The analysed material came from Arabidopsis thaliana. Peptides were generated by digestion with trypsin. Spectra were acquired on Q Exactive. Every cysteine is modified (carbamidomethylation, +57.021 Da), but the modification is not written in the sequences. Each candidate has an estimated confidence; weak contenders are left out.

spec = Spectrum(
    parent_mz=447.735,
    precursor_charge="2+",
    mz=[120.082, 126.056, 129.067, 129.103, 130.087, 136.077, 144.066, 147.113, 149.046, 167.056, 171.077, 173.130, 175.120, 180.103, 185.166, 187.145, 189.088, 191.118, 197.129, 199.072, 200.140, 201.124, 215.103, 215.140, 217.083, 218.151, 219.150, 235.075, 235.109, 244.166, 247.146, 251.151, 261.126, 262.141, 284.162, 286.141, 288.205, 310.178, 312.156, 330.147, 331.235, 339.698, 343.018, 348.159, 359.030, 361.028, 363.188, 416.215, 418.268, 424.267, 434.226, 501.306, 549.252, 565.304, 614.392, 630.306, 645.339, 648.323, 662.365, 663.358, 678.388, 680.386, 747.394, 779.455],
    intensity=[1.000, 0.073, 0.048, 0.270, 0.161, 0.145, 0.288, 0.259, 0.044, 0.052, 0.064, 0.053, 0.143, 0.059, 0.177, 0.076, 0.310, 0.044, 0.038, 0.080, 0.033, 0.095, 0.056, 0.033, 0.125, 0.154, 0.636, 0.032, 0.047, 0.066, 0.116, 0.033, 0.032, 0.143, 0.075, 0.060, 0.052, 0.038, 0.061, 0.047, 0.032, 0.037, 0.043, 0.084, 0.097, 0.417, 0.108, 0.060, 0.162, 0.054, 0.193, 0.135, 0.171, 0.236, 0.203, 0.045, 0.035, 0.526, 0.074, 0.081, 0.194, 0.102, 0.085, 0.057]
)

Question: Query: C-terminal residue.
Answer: That is lysine (K).

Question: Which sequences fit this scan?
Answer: DTLM(+15.99)SIAK
Est. probability: 99%

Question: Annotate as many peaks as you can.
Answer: {"y1-H2O": 129.10, "y1-NH3": 130.09, "y1": 147.11, "a2": 189.09, "b2-H2O": 199.07, "y2-H2O": 200.14, "y2-NH3": 201.12, "b2": 217.08, "y2": 218.15, "b3-H2O": 312.16, "int(LM(+15.99)S-H2O)": 330.15, "y3": 331.24, "y6(2+)": 339.70, "int(LM(+15.99)S)": 348.16, "y4": 418.27, "y5-CH4SO": 501.31, "y5": 565.30, "y6-CH4SO": 614.39, "y6": 678.39}

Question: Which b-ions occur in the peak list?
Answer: b2.

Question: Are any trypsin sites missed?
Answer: Count: 0.

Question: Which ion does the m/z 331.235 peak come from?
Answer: The ion y3 gives the peak at m/z 331.235; it corresponds to the last 3 residues (IAK), charge 1+.

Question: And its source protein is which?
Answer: Probable cytosolic oligopeptidase A (CYOP, Q949P2), residues 527 to 534; number of other genes with the same peptide: 5.